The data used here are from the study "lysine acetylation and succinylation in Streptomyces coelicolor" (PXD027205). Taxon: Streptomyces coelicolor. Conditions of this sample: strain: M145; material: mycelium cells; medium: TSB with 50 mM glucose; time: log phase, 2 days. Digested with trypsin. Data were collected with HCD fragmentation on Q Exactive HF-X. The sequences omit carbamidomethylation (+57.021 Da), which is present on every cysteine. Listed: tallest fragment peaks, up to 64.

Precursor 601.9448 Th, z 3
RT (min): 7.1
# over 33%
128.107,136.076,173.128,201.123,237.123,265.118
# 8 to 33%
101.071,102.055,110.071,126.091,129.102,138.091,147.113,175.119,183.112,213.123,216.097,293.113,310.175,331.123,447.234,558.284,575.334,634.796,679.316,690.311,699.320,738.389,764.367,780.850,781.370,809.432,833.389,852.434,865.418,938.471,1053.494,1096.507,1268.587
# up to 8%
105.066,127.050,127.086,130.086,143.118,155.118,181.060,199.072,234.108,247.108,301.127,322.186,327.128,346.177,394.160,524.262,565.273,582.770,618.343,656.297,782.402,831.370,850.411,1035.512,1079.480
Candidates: no peptide assigned
Measured neutral mass: 1802.813 Da